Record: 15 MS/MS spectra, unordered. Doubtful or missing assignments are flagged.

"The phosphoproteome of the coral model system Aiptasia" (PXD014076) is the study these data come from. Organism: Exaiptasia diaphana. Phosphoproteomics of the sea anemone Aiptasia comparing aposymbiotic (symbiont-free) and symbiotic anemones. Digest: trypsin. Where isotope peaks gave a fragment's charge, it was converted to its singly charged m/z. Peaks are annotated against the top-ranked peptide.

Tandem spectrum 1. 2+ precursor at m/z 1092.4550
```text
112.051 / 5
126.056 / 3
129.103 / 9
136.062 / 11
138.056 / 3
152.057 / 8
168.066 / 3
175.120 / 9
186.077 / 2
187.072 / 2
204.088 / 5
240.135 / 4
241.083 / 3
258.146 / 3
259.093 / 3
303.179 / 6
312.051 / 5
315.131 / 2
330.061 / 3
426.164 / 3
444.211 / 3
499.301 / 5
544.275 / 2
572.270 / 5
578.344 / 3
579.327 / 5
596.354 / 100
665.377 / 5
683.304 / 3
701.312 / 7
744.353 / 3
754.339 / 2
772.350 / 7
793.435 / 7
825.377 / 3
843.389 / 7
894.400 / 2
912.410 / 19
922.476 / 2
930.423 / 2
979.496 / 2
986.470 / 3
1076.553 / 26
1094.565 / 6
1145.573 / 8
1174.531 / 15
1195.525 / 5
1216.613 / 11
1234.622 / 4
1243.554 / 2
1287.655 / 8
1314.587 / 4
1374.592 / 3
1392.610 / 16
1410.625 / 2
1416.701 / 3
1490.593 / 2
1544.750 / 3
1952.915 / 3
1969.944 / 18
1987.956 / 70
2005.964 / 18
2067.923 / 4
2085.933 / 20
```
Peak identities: 175.12 is y1, 303.18 is y2, 499.30 is y4, 596.35 is y5, 1174.53 is y10, 258.15 is b2, 444.21 is b4, 572.27 is b6, 701.31 is b7, 772.35 is b8, 843.39 is b9, 579.33 is y5-NH3, 665.38 is y6-H3PO4, 793.44 is y7-H3PO4, 922.48 is y8-H3PO4, 979.50 is y9-H3PO4, 1076.55 is y10-H3PO4, 1243.55 is y11-H3PO4, 1314.59 is y12-H3PO4, 240.14 is b2-H2O, 683.30 is b7-H2O, 754.34 is b8-H2O, 825.38 is b9-H2O, 912.41 is b10-H3PO4, 1195.53 is b13-H3PO4, 1490.59 is b15-H3PO4, 544.28 is a6, 744.35 is a8, 187.07 is int. EG, 315.13 is int. GEQ
Assignment: KEGEGAEAAS(+79.97)PGEQS(+79.97)PPVQR
ID confidence: confident
Cleavages seen: 11 of 19; Order not fixed by the main ion series: K1-E2, G3-E4, G5-A6, P11-S15, P17-V18

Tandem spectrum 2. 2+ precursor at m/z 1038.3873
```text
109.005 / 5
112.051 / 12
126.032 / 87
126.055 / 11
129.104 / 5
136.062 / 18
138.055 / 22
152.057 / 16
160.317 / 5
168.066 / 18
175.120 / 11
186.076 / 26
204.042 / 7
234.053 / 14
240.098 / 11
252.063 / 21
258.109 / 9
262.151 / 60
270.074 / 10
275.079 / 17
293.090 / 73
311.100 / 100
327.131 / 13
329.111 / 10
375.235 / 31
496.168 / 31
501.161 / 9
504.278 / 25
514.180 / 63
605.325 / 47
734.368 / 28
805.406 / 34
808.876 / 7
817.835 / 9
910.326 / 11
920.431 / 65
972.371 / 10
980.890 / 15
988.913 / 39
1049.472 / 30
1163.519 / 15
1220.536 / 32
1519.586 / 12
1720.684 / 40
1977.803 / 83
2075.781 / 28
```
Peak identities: 175.12 is y1, 262.15 is y2, 375.24 is y3, 504.28 is y4, 605.33 is y5, 734.37 is y6, 805.41 is y7, 920.43 is y8, 1049.47 is y9, 1163.52 is y10, 1220.54 is y11, 258.11 is b2, 1720.68 is y17-H3PO4, 240.10 is b2-H2O, 327.13 is b3-H2O
Assignment: EQSGGDS(+79.97)DGNEDAETEISR
ID confidence: probable
Close rivals: EQS(+79.97)GGDSDGNEDAETEISR - unlikely
Localization is not certain.
Cleavages seen: 12 of 18; Order not fixed by the main ion series: E1-Q2, S3-D8

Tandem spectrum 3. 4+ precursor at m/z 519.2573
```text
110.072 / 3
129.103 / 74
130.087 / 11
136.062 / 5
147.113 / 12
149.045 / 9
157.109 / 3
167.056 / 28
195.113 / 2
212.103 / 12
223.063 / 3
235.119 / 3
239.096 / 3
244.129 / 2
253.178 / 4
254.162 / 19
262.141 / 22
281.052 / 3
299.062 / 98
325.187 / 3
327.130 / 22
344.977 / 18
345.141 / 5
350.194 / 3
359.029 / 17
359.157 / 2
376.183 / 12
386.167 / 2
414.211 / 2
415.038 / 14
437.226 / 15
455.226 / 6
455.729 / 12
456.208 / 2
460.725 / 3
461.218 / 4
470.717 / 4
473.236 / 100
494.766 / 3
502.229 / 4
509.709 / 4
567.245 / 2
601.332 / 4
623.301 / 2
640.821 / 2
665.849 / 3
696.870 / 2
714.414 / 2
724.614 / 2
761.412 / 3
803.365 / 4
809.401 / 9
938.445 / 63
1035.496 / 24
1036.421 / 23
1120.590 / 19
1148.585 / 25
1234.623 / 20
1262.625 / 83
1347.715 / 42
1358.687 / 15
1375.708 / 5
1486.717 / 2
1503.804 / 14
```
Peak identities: 147.11 is y1, 262.14 is y2, 376.18 is y3, 473.24 is y4, 601.33 is y5, 714.41 is y6, 254.16 is b2, 1036.42 is b8, 567.25 is b9++, 129.10 is y1-H2O, 130.09 is y1-NH3, 244.13 is y2-H2O, 359.16 is y3-NH3, 455.23 is y4-H2O, 456.21 is y4-NH3, 761.41 is y13-H2O++, 350.19 is b3-H2O, 437.23 is b4-H3PO4, 809.40 is b7-H3PO4, 938.45 is b8-H3PO4, 509.71 is b8-H2O++, 1035.50 is b9-H3PO4, 1148.59 is b10-H3PO4, 1262.63 is b11-H3PO4, 1375.71 is b12-H3PO4, 1503.80 is b13-H3PO4, 494.77 is precursor-H3PO4++++, 212.10 is int. PN, 325.19 is int. PLN, 327.13 is int. PND, 502.23 is int. TRDE
Assignment: RPNS(+79.97)TRDEPLNLKPNDK
ID confidence: probable
Close rivals: RPNST(+79.97)RDEPLNLKPNDK - unlikely
Localization is not certain.
Cleavages seen: 9 of 16; Order not fixed by the main ion series: R1-P2, N3-E8, L10-N11

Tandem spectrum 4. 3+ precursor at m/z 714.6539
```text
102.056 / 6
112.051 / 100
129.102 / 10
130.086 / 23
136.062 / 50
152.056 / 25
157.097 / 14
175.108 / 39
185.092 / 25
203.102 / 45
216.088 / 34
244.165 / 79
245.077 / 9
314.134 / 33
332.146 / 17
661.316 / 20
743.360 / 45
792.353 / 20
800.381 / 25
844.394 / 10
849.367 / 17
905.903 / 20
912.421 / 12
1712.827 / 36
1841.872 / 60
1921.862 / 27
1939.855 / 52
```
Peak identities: 244.17 is y2, 792.35 is y13++, 849.37 is y14++, 905.90 is y15++, 1939.86 is y16, 203.10 is b2, 332.15 is b3, 129.10 is y1-H2O, 130.09 is y1-NH3, 743.36 is y13-H3PO4++, 800.38 is y14-H3PO4++, 1712.83 is y15-H3PO4, 1841.87 is y16-H3PO4, 1921.86 is y16-H2O, 185.09 is b2-H2O, 314.13 is b3-H2O, 175.11 is a2, 245.08 is int. DE, 102.06 is immonium E
Assignment: TTELNSQS(+79.97)DEEIDDKIPK
ID confidence: possible
Close rivals: TTELNS(+79.97)QSDEEIDDKIPK - possible
Localization is not certain.

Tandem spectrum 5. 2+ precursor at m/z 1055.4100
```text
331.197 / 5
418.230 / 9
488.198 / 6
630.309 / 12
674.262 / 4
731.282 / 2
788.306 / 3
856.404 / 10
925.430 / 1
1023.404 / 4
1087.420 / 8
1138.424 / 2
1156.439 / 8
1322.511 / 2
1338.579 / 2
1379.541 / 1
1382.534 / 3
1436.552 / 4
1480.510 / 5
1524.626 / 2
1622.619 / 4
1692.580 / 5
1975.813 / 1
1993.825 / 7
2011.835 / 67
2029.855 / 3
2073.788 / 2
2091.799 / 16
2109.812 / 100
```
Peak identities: 331.20 is y3, 418.23 is y4, 630.31 is y6, 856.40 is y8, 1023.40 is y9, 1138.42 is y10, 1322.51 is y12, 1379.54 is y13, 1436.55 is y14, 1622.62 is y16, 488.20 is b4, 674.26 is b6, 731.28 is b7, 788.31 is b8, 1087.42 is b11, 1480.51 is b14, 1692.58 is b16, 925.43 is y9-H3PO4, 1338.58 is y14-H3PO4, 1156.44 is b12-H3PO4, 1382.53 is b14-H3PO4, 2109.81 is precursor
Assignment: KDEDGEGGPSDS(+79.97)PEPDSPSK
ID confidence: confident
Cleavages seen: 10 of 19; Order not fixed by the main ion series: K1-D4, G5-E6, P9-S10, P13-E14, P15-D16, P18-K20

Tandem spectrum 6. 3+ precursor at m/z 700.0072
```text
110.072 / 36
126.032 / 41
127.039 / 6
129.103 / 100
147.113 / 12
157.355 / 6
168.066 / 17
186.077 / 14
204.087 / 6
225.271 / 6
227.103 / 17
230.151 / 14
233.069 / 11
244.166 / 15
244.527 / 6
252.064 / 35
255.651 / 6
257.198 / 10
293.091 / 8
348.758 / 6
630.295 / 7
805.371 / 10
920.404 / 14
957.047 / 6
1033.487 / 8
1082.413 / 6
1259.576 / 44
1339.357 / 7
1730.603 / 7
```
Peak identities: 147.11 is y1, 805.37 is y7, 920.40 is y8, 1033.49 is y9, 1259.58 is y11, 630.30 is y11++, 257.20 is b2, 129.10 is b2++, 204.09 is b3-NH3++, 227.10 is int. PE, 230.15 is int. TK
Assignment: KKS(+79.97)SVTKPELDNSAQEEK
ID confidence: possible
Close rivals: KKSS(+79.97)VTKPELDNSAQEEK - unlikely; KKSSVT(+79.97)KPELDNSAQEEK - unlikely
Localization is not certain.

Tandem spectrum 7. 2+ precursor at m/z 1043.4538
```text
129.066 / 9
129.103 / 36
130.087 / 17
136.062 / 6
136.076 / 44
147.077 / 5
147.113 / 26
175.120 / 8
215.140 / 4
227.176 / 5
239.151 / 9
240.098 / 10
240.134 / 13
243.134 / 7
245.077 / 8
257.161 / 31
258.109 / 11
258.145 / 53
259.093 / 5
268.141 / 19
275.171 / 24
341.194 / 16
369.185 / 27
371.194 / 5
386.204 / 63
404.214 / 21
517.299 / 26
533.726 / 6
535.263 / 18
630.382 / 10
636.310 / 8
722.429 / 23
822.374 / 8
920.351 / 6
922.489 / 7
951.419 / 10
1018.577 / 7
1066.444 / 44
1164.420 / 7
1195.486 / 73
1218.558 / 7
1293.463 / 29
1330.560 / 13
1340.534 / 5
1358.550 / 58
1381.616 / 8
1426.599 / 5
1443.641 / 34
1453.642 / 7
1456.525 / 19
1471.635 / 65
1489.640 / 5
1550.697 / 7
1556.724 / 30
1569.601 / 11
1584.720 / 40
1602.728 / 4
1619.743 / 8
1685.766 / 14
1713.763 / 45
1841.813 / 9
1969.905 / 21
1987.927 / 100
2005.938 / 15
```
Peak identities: 147.11 is y1, 275.17 is y2, 404.21 is y3, 517.30 is y4, 630.38 is y5, 922.49 is y7, 268.14 is b2, 369.19 is b3, 920.35 is b8, 1164.42 is b10, 1293.46 is b11, 1456.53 is b12, 1569.60 is b13, 129.10 is y1-H2O, 130.09 is y1-NH3, 257.16 is y2-H2O, 258.15 is y2-NH3, 386.20 is y3-H2O, 1619.74 is y14-H3PO4, 535.26 is b5-H3PO4, 636.31 is b6-H3PO4, 822.37 is b8-H3PO4, 951.42 is b9-H3PO4, 1066.44 is b10-H3PO4, 533.73 is b10-H3PO4++, 1195.49 is b11-H3PO4, 1358.55 is b12-H3PO4, 1471.64 is b13-H3PO4, 1584.72 is b14-H3PO4, 1713.76 is b15-H3PO4, 1841.81 is b16-H3PO4, 341.19 is a3, 215.14 is int. IE-CO, 227.18 is int. LI, 240.10 is int. EQ-H2O, 243.13 is int. IE, 245.08 is int. ED, 258.11 is int. EQ, 259.09 is int. EE, 371.19 is int. IEQ, 136.08 is immonium Y
Assignment: (-17.03)-QRTPS(+79.97)TGEEDEYLIEQK
ID confidence: likely
Close rivals: (-17.03)-QRTPST(+79.97)GEEDEYLIEQK - unlikely
Localization is not certain.

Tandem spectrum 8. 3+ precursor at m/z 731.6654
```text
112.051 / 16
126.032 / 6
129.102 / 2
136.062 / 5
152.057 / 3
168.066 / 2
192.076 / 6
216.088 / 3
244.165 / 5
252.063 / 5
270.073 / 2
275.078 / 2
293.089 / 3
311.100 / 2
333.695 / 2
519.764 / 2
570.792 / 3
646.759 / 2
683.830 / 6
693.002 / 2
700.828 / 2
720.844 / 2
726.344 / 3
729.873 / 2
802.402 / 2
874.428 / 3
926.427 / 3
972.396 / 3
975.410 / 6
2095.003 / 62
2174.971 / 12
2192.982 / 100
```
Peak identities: 244.17 is y2, 802.40 is y7, 519.76 is y9++, 720.84 is y13++, 646.76 is b12++, 975.41 is b18++, 129.10 is y1-H2O, 926.43 is b18-H3PO4++, 2192.98 is precursor
Assignment: RASVGS(+79.97)DVSDTHVDEEGKPK
ID confidence: possible
Close rivals: RAS(+79.97)VGSDVSDTHVDEEGKPK - unlikely; RASVGSDVS(+79.97)DTHVDEEGKPK - unlikely
Localization is not certain.

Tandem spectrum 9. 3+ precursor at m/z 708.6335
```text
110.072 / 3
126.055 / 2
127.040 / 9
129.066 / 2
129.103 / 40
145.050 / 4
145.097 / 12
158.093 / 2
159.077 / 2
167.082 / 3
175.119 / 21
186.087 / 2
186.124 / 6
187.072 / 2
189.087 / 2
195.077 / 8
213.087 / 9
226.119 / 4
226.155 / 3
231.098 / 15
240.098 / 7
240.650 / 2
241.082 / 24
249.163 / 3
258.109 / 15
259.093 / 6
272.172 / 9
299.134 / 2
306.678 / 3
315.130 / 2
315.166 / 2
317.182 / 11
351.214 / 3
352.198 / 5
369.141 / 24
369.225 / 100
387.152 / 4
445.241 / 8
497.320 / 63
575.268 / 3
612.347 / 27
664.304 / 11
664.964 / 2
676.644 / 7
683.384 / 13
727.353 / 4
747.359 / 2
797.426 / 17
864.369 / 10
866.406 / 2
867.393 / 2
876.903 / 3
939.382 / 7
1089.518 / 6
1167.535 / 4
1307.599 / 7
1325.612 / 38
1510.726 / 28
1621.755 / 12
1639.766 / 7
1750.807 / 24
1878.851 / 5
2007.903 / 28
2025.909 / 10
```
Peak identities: 175.12 is y1, 272.17 is y2, 369.23 is y3, 497.32 is y4, 249.16 is y4++, 612.35 is y5, 306.68 is y5++, 683.38 is y6, 797.43 is y7, 259.09 is b2, 387.15 is b3, 158.09 is y1-NH3, 351.21 is y3-H2O, 352.20 is y3-NH3, 240.65 is y4-NH3++, 1167.54 is y11-H3PO4, 1325.61 is y13-H3PO4, 727.35 is y14-H3PO4++, 1510.73 is y15-H3PO4, 1639.77 is y16-H3PO4, 241.08 is b2-H2O, 369.14 is b3-H2O, 231.10 is a2, 159.08 is int. GT, 186.09 is int. NA, 186.12 is int. GK, 187.07 is int. EG, 226.16 is int. KP, 240.10 is int. EQ-H2O, 258.11 is int. EQ, 315.13 is int. QEG, 315.17 is int. EGK
Assignment: EEQEGKGTES(+79.97)GDNADKPPR
ID confidence: likely
Close rivals: EEQEGKGT(+79.97)ESGDNADKPPR - unlikely
Localization is not certain.

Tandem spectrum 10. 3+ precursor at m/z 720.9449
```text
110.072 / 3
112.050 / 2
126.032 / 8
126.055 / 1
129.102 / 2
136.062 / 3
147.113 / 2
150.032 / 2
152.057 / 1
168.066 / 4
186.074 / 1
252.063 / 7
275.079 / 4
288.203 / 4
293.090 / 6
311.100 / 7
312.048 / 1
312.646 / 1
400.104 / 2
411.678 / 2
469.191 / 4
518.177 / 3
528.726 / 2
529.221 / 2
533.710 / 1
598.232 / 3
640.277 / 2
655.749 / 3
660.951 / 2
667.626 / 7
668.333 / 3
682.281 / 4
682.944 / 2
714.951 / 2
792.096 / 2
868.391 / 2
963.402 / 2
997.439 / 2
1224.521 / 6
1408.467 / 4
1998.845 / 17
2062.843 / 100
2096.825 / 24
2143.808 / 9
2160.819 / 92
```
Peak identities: 147.11 is y1, 640.28 is y5, 868.39 is y7, 997.44 is y8, 312.65 is b6++, 518.18 is b9++, 1408.47 is b12, 129.10 is y1-H2O, 963.40 is y17-H3PO4++, 411.68 is b8-H3PO4++, 469.19 is b9-H3PO4++, 533.71 is b10-H3PO4++, 598.23 is b11-H3PO4++, 655.75 is b12-H3PO4++, 2160.82 is precursor, 110.07 is immonium H
Assignment: HGSRGEES(+79.97)DEEDLSM(+15.99)QMK
ID confidence: likely

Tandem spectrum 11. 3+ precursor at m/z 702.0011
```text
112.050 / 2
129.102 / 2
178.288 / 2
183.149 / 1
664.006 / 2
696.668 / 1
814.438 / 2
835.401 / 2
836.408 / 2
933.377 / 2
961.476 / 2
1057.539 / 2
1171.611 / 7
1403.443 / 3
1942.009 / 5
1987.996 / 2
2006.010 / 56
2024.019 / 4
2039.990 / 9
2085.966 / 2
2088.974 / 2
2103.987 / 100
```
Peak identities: 814.44 is y7, 961.48 is y8, 1171.61 is y10, 933.38 is b8, 1057.54 is y9-NH3, 835.40 is b8-H3PO4, 2103.99 is precursor, 836.41 is b8-H3PO4 isotope
Assignment: RS(+79.97)SYSGSKPIM(+15.99)ITAPQER
ID confidence: unlikely
Close rivals: RSS(+79.97)YSGSKPIM(+15.99)ITAPQER - unlikely; RSSYS(+79.97)GSKPIM(+15.99)ITAPQER - unlikely; RSSYSGS(+79.97)KPIM(+15.99)ITAPQER - unlikely
Localization is not certain.

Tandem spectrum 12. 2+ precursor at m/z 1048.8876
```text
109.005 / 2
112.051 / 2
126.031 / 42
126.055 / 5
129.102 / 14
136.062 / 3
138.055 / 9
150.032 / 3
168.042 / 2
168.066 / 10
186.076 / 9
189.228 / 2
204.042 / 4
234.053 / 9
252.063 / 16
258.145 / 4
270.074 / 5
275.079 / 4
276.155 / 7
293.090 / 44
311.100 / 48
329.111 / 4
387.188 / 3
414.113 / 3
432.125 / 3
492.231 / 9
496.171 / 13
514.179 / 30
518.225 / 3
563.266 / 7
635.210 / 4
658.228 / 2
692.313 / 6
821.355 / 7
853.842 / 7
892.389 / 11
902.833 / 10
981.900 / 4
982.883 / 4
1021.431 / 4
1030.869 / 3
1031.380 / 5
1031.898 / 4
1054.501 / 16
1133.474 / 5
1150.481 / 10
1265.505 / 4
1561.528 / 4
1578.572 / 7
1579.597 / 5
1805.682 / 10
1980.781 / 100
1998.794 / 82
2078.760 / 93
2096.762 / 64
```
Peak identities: 276.16 is y2, 492.23 is y4, 563.27 is y5, 692.31 is y6, 821.36 is y7, 892.39 is y8, 1021.43 is y9, 1150.48 is y10, 1265.51 is y11, 1561.53 is y13, 902.83 is y15++, 129.10 is y1-H2O, 258.15 is y2-H2O, 387.19 is y3-H2O, 1578.57 is y14-H3PO4, 853.84 is y15-H3PO4++, 518.23 is b4-H2O, 2096.76 is precursor
Assignment: EYKDS(+79.97)EDEEAEEASEEK
ID confidence: probable
Cleavages seen: 11 of 16; Order not fixed by the main ion series: E1-Y2, K3-D4, S5-E6, S14-E15, E16-K17

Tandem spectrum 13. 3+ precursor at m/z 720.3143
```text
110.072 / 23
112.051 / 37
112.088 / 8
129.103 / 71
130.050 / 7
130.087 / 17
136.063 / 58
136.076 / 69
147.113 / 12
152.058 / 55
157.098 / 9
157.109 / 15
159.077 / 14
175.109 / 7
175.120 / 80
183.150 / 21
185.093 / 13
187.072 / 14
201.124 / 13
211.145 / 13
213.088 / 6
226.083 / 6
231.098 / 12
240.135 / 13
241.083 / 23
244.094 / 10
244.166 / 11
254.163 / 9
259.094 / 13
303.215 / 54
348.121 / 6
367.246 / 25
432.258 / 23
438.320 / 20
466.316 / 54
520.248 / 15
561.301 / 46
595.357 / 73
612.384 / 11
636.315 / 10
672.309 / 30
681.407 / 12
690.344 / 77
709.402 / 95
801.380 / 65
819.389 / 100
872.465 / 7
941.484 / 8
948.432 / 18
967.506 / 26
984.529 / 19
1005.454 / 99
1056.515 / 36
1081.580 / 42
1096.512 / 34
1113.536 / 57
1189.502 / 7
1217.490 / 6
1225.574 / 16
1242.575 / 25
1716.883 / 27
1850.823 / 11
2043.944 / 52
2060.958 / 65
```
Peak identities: 175.12 is y1, 303.22 is y2, 432.26 is y3, 561.30 is y4, 690.34 is y5, 819.39 is y6, 948.43 is y7, 1005.45 is y8, 254.16 is b2, 367.25 is b3, 466.32 is b4, 595.36 is b5, 709.40 is b6, 872.47 is b7, 157.11 is y1-H2O, 801.38 is y6-H2O, 1189.50 is y10-H3PO4, 941.48 is b8-H3PO4, 1056.52 is b9-H3PO4, 1113.54 is b10-H3PO4, 1242.58 is b11-H3PO4, 438.32 is a4, 681.41 is a6, 159.08 is int. GE-CO, 183.15 is int. PL-CO, 187.07 is int. GE, 211.15 is int. PL, 226.08 is int. EN-H2O, 231.10 is int. EE-CO, 241.08 is int. EE-H2O, 244.09 is int. EN, 259.09 is int. EE, 112.09 is immonium R-NH3, 136.08 is immonium Y
Assignment: RPLVENYS(+79.97)DGEEEEEKR
ID confidence: confident
Cleavages seen: 14 of 16; Order not fixed by the main ion series: R1-P2, S8-D9

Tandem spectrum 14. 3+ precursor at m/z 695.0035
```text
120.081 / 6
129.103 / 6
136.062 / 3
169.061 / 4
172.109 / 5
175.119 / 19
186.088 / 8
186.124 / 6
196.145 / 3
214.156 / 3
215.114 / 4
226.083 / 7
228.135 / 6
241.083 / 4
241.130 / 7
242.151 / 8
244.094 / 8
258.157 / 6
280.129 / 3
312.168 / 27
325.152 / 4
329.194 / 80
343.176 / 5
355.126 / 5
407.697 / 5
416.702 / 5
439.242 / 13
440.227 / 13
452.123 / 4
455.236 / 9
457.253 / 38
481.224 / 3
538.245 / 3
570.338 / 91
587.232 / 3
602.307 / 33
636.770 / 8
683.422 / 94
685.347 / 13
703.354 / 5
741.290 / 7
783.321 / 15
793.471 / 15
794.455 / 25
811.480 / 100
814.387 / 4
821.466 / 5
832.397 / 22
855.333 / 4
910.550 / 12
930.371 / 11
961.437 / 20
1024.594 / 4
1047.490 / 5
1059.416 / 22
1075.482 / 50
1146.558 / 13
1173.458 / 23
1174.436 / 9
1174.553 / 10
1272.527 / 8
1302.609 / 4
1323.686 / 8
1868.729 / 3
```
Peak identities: 175.12 is y1, 329.19 is y3, 457.25 is y4, 570.34 is y5, 683.42 is y6, 811.48 is y7, 910.55 is y8, 1024.59 is y9, 258.16 is b2, 930.37 is b7, 1059.42 is b8, 1173.46 is b9, 587.23 is b9++, 1272.53 is b10, 636.77 is b10++, 215.11 is y2-NH3, 312.17 is y3-NH3, 439.24 is y4-H2O, 440.23 is y4-NH3, 794.46 is y7-NH3, 241.13 is b2-NH3, 455.24 is b4-H3PO4, 602.31 is b5-H3PO4, 703.35 is b6-H3PO4, 783.32 is b6-H2O, 832.40 is b7-H3PO4, 416.70 is b7-H3PO4++, 961.44 is b8-H3PO4, 481.22 is b8-H3PO4++, 1075.48 is b9-H3PO4, 538.25 is b9-H3PO4++, 1174.55 is b10-H3PO4, 1302.61 is b11-H3PO4, 214.16 is int. QL-CO, 226.08 is int. EN-H2O, 228.14 is int. VQ, 242.15 is int. QL, 244.09 is int. EN, 120.08 is immonium F
Assignment: TRQS(+79.97)FTEENVQLIQPGR
ID confidence: confident
Cleavages seen: 10 of 16; Order not fixed by the main ion series: T1-R2, Q3-E7, P15-G16

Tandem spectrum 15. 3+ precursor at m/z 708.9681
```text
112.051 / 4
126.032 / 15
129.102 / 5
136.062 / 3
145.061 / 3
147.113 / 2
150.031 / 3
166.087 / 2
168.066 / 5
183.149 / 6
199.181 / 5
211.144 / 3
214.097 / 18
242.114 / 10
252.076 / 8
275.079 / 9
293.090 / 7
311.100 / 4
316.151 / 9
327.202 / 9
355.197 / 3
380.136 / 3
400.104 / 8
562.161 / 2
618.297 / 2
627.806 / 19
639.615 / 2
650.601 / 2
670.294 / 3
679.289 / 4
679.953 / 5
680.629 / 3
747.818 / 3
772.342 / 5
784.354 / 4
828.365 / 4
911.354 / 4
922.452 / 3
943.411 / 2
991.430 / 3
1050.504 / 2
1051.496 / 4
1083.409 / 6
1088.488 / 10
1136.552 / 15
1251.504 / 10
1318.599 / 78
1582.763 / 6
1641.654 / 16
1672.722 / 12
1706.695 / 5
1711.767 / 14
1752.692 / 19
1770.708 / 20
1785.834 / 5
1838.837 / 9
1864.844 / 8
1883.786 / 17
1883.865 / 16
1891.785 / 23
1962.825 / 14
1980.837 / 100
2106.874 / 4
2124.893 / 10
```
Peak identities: 316.15 is y3, 911.35 is y8, 1083.41 is y10, 1251.50 is y12, 747.82 is y14++, 1641.65 is y15, 1770.71 is y16, 1883.79 is y17, 1980.84 is y18, 679.95 is y19+++, 145.06 is b2, 242.11 is b3, 355.20 is b4, 772.34 is y15-H3PO4++, 1672.72 is y16-H3PO4, 1706.70 is y16-CH4SO, 1752.69 is y16-H2O, 1962.83 is y18-H2O, 1711.77 is b17-H3PO4, 327.20 is a4, 2124.89 is precursor, 183.15 is int. PL-CO, 211.14 is int. PL
Assignment: SGPLEM(+15.99)DKPAGDGNRTS(+79.97)PEA
ID confidence: likely
Close rivals: SGPLEM(+15.99)DKPAGDGNRT(+79.97)SPEA - unlikely
Localization is not certain.